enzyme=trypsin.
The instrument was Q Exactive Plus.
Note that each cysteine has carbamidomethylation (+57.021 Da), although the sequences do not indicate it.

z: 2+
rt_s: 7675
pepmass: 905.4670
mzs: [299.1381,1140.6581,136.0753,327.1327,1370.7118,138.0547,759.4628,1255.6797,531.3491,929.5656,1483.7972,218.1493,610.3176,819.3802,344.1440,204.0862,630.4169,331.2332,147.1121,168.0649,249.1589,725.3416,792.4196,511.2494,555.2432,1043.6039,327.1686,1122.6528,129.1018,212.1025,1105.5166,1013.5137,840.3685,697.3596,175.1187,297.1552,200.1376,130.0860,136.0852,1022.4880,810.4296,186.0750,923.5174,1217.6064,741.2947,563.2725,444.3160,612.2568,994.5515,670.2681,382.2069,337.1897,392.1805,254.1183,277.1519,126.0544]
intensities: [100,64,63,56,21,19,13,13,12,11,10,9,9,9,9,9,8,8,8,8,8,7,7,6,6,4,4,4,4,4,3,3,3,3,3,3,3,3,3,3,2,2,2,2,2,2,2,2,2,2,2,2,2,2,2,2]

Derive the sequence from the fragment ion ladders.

The 2+ precursor at m/z 905.4670 corresponds to a neutral mass of 1808.919 Da.

y ladder from the C-terminus, baseline water + proton = 19.018:
y1 147.1121: +128.0943 = K
y2 218.1493: +71.0372 = A
y3 331.2332: +113.0839 = L/I
y4 444.3160: +113.0828 = L/I
y5 531.3491: +87.0331 = S
y6 630.4169: +99.0678 = V
y7 759.4628: +129.0459 = E
y9 929.5656: +170.1028 = a gap, perhaps A + V, or G + L/I
y10 1043.6039: +114.0383 = N
y11 1140.6581: +97.0542 = P
y12 1255.6797: +115.0216 = D
y13 1370.7118: +115.0321 = D
y14 1483.7972: +113.0854 = L/I
End of the y ladder to MH+: 326.13 = possibly Y + Y

From the N-terminus, the b series, with one proton (1.007) as its origin:
b2 327.1327: +326.1254 = possibly Y + Y
b4 555.2432: +228.1105 = a gap, perhaps D + L/I, or E + V, or M + P
b5 670.2681: +115.0249 = D

The steps fix [gap 326.1254]LDDPN[gap 170.1028]EVSLLAK, where a mass stands for residues that they leave open. Read L as L or I.

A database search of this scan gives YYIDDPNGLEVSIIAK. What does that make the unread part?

326.1254 Da is YY, whose residues add up to 326.127.
170.1028 Da is GL, whose residues add up to 170.106.
Total: 1808.920 Da calculated, 1808.919 Da from the precursor.

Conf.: high
Fragment matches:
y1-H2O 129.1018
y1-NH3 130.0860
Y immonium 136.0753
y1 147.1121
y2-H2O 200.1376
int(PN) 212.1025
y2 218.1493
int(YI-CO) 249.1589
int(YI) 277.1519
a2 299.1381
b2 327.1327
y3 331.2332
int(IDD) 344.1440
int(PNGL) 382.2069
int(YID) 392.1805
y4 444.3160
int(PNGLE) 511.2494
y5 531.3491
b4 555.2432
int(PNGLEV) 610.3176
y6 630.4169
b5 670.2681
y7 759.4628
y9 929.5656
y10 1043.6039
y11-H2O 1122.6528
y11 1140.6581
y12 1255.6797
y13 1370.7118
y14 1483.7972